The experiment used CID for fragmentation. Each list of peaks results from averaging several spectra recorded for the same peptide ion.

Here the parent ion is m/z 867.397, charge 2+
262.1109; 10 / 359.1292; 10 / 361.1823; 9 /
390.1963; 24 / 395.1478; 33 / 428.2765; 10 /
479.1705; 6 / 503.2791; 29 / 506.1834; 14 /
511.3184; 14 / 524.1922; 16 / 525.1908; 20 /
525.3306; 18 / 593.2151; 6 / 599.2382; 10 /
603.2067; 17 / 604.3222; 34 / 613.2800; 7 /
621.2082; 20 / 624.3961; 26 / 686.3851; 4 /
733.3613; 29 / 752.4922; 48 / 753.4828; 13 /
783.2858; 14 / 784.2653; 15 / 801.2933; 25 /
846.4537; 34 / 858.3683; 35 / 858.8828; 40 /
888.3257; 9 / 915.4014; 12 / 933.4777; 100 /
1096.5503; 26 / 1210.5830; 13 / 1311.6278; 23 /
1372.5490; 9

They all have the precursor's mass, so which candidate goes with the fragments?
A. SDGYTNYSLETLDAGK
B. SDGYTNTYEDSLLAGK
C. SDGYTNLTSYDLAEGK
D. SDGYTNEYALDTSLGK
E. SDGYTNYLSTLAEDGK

A
How many b and y ions match? 12 for A, 4 for B, 4 for C, 4 for D and 7 for E.

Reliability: almost certain
Labelled peaks: 390.20 -> y4; 503.28 -> y5; 506.18 -> b5-H2O; 524.19 -> b5; 604.32 -> y6; 621.21 -> b6-NH3; 733.36 -> y7; 783.29 -> b7-H2O; 784.27 -> b7-NH3; 801.29 -> b7; 846.45 -> y8; 858.37 -> precursor-H2O++; 858.88 -> precursor-NH3++; 888.33 -> b8; 933.48 -> y9; 1096.55 -> y10; 1210.58 -> y11; 1311.63 -> y12